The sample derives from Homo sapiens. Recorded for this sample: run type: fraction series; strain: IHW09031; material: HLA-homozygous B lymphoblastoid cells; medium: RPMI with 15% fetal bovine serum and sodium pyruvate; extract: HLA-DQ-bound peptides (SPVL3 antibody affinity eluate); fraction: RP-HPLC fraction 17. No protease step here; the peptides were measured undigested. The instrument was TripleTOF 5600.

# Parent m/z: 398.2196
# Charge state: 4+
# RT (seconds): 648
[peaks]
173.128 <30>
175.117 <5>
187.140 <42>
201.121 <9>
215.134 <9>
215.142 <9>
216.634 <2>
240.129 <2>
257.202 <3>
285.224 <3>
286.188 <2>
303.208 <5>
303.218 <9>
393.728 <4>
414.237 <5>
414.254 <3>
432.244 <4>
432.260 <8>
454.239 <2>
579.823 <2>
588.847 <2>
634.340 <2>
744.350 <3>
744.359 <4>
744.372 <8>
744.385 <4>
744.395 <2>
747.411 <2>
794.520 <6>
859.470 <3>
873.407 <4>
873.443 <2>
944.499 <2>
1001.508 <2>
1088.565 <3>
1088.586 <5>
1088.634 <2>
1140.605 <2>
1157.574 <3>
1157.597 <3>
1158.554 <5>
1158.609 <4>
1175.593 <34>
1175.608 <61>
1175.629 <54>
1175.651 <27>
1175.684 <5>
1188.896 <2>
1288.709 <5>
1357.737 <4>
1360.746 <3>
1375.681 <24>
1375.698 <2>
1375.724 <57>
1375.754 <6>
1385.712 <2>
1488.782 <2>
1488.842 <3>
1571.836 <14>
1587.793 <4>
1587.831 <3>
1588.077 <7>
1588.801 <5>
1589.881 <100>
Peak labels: y1 +R = 175.117 | y2 +K = 303.218 | y3 +E = 432.260 | y3 2+ = 216.634 | y5 +SD = 634.340 | y6 +I = 747.411 | y9 +NAR = 1088.586 | y10 +S = 1175.608 | y11 +I = 1288.709 | y12 +S = 1375.724 | y13 +L = 1488.842 | b2 +TL = 215.142 | b11 = 1158.609 | b11 2+ = 579.823 | y2-NH3 = 286.188 | y3-H2O = 414.254 | y10-H2O = 1157.597 | y12-H2O = 1357.737 | b11-H2O = 1140.605 | a2 = 187.140 | parent-H2O 4+ = 393.728 | parent = 1589.881
First choice: TLSISNARISDEKR - very high
Chemical formula: C65H116N22O24
Error: -2.5 ppm
Explained intensity: 51%
Protein: CD166 antigen (ALCAM, Q13740)
Species: Homo sapiens
Measured neutral mass: 1588.849 Da
Order not fixed by the main ion series: N6-R8, S10-D11